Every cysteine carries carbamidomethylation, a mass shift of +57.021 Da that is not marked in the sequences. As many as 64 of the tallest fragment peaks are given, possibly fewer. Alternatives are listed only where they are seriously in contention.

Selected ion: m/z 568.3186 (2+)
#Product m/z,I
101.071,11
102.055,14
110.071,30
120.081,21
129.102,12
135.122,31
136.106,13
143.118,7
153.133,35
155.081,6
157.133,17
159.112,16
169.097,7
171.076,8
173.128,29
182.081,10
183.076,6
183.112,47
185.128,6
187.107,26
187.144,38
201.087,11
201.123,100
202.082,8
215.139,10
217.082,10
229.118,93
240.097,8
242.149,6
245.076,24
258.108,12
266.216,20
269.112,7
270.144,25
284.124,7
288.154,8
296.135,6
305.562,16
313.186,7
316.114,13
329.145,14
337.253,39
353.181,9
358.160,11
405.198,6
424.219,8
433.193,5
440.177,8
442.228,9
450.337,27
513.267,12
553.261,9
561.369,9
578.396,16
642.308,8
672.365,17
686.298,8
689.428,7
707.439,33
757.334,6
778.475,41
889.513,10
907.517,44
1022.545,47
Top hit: LDEAEQLALK[Label:13C(6)] (possible, 50%); alternatively LDEAEQIALK[Label:13C(6)] (possible, 50%)
Leucine and isoleucine cannot be told apart here.
Neutral mass: 1134.623 Da
Ions assigned for the first candidate: 153.133 is y1 +K[Label:13C(6)]; 266.216 is y2 +L; 337.253 is y3 +A; 450.337 is y4 +L; 578.396 is y5 +Q; 707.439 is y6 +E; 778.475 is y7 +A; 907.517 is y8 +E; 1022.545 is y9 +D; 229.118 is b2 +LD; 358.160 is b3 +E; 686.298 is b6 +AEQ; 135.122 is y1-H2O; 136.106 is y1-NH3; 561.369 is y5-NH3; 689.428 is y6-H2O; 889.513 is y8-H2O; 201.123 is a2; 157.133 is int. LA-CO; 183.076 is int. EA-H2O; 185.128 is int. LA; 201.087 is int. EA; 217.082 is int. DE-CO; 240.097 is int. EQ-H2O; 242.149 is int. QL; 245.076 is int. DE; 258.108 is int. EQ; 313.186 is int. QLA; 316.114 is int. DEA; 329.145 is int. AEQ; 442.228 is int. AEQL; 101.071 is imm(Q); 102.055 is imm(E)

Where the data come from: The sample was taken from Mus musculus. The sample: treatment: pulsed SILAC heavy lysine diet. The protease used was trypsin. The method of fragmentation was HCD.